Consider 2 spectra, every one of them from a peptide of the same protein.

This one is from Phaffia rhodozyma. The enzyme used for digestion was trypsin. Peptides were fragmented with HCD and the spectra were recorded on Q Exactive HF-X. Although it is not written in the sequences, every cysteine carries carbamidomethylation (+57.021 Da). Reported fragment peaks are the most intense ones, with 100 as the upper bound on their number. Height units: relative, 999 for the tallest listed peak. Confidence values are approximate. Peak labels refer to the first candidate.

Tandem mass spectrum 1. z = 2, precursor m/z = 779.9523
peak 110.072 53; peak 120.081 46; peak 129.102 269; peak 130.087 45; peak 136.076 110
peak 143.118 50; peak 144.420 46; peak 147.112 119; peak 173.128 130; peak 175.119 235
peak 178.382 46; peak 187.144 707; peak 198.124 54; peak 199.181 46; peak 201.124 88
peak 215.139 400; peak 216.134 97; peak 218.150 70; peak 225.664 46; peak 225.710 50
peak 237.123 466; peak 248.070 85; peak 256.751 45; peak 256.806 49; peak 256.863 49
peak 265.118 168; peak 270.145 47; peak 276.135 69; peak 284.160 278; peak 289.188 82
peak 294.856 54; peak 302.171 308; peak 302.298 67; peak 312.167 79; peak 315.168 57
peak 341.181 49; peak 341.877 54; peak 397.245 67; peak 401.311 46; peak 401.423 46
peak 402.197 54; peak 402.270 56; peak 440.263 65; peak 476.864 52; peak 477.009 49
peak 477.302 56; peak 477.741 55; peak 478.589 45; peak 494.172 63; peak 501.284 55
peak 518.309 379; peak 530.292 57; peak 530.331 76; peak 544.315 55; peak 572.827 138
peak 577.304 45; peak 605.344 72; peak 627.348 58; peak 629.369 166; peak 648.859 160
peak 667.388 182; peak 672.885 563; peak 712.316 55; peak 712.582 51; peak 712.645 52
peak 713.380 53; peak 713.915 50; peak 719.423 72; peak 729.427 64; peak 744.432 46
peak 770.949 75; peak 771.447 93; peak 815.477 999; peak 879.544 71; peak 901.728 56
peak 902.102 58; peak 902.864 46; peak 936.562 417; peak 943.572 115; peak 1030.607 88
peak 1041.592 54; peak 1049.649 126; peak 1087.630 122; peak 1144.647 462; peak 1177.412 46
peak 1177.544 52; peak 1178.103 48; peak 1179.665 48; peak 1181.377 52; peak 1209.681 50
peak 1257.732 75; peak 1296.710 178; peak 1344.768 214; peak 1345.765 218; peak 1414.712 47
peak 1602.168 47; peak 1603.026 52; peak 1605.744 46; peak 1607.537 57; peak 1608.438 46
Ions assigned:
175.119,y1
518.309,y4
815.477,y7
943.572,y8
1030.607,y9
1087.630,y10
544.315,y10 2+
1144.647,y11
572.827,y11 2+
1257.732,y12
629.369,y12 2+
1344.768,y13
672.885,y13 2+
729.427,y14 2+
215.139,b2
302.171,b3
744.432,b8
1041.592,b11
501.284,y4-NH3
284.160,b3-H2O
397.245,b4-H2O
187.144,a2
770.949,parent-H2O 2+
173.128,IS-CO internal
198.124,SK-H2O internal
201.124,IS internal
216.134,SK internal
315.168,SLGG internal
120.081,imm(F)
771.447,parent-H2O 2+ isotope
1345.765,y13 isotope
Ranked matches:
#1 TISLGGSKPTVPFVR	99%
Probably mixed in: TYSCLGVIHQLAAK (2+, m/z 780.92): y1 147.112, y2 218.150, b2 265.118, y3 289.188, y4 402.270, y5 530.331, y6 667.388, y8 879.544, y9 936.562, y10 1049.649, y11 1209.681, y12 1296.710, b13 1414.712

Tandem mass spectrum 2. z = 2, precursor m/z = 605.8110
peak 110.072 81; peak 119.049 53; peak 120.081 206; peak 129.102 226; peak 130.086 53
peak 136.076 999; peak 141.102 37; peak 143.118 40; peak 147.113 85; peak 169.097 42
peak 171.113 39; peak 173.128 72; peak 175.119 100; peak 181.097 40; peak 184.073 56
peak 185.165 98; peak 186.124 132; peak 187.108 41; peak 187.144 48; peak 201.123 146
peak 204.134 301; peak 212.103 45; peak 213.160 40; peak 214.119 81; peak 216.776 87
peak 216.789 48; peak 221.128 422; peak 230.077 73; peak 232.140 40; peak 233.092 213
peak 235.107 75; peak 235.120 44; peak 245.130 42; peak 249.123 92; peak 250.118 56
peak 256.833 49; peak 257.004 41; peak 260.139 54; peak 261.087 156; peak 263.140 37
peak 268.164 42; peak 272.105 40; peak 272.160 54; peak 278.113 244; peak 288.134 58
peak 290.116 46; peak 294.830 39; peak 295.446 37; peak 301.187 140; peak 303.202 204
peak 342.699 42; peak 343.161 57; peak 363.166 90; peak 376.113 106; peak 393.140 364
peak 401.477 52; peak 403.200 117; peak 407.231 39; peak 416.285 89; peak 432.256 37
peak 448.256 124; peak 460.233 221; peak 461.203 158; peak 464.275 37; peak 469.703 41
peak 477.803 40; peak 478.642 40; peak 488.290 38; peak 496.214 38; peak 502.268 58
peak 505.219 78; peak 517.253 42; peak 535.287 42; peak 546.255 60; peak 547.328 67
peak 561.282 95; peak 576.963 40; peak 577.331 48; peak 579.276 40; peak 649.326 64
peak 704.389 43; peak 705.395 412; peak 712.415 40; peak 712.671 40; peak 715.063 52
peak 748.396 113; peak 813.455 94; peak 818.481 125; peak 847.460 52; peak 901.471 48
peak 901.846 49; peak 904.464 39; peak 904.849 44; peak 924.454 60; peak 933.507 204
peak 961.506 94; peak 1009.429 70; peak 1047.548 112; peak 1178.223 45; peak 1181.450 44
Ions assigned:
147.113,y1
204.134,y2
303.202,y3
416.285,y4
547.328,y5
705.395,y7
818.481,y8
933.507,y9
1047.548,y10
278.113,b2
393.140,b3
129.102,y1-H2O
130.086,y1-NH3
186.124,y2-H2O
187.108,y2-NH3
261.087,b2-NH3
376.113,b3-NH3
250.118,a2
272.105,GTM-H2O internal
272.160,LGT internal
290.116,GTM internal
343.161,NDL internal
403.200,LGTM internal
136.076,imm(Y)
Ranked matches:
#1 YNDLGTMLVGK	99%

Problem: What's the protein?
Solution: Eukaryotic peptide chain release factor GTP-binding subunit (A0A0F7SH46).

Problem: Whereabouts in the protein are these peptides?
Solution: TISLGGSKPTVPFVR (153-167), YNDLGTMLVGK (536-546).

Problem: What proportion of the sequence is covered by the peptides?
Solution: The coverage comes to 26 of 741 residues, or 4%.